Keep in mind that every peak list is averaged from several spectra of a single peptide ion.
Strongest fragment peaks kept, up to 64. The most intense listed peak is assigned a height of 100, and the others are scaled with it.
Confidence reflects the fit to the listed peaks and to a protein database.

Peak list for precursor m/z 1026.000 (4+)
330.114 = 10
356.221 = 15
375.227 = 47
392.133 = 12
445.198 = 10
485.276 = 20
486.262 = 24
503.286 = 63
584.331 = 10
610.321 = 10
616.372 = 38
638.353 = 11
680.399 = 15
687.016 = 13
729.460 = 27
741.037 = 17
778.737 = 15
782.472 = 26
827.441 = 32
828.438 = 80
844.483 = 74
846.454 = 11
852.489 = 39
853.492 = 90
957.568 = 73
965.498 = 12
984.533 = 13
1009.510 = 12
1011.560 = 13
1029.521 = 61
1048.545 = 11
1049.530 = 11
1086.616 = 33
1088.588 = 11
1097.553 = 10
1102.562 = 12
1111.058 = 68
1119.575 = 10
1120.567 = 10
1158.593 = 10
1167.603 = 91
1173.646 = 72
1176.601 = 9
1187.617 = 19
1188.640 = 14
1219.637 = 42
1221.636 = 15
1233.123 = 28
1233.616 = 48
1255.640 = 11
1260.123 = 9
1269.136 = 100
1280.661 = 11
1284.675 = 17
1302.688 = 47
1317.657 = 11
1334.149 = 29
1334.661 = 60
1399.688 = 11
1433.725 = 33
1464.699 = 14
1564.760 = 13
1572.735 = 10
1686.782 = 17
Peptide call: LADKQSVLEMSDVN(+0.98)ERLEYLMAMMESEIDLLQVEK [0.99]
Formula: C175H290N42O62S4
Monoisotopic mass: 4099.9714 Da
Bonds covered: 17 of 34
Source protein: Lon protease (lon, P0A9M0)
Protein positions: 177-211
Taxon: Escherichia coli
Explained peaks:
  375.227 y(3)
  503.286 y(4)
  616.372 y(5)
  729.460 y(6)
  844.483 y(7)
  957.568 y(8)
  1086.616 y(9)
  1173.646 y(10)
  1302.688 y(11)
  1433.725 y(12)
  1564.760 y(13)
  1120.567 y(28)+++
  984.533 b(9)
  1317.657 b(12)
  965.498 b(17)++
  687.016 b(18)+++
  1233.616 b(21)++
  1269.136 b(22)++
  1334.661 b(23)++
  1464.699 b(25)++
  1572.735 b(27)++
  1686.782 b(29)++
  485.276 y(4)-H2O
  486.262 y(4)-NH3
  356.221 y(6)-H2O++
  827.441 y(7)-NH3
  1284.675 y(11)-H2O
  1334.149 y(22)-H2O++
  1097.553 b(10)-H2O
  1399.688 b(13)-NH3
  1102.562 b(19)-H2O++
  1260.123 b(22)-H2O++
  392.133 internal MME
  445.198 internal SEID

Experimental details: The material is from Escherichia coli. The peptide ions were fragmented by HCD.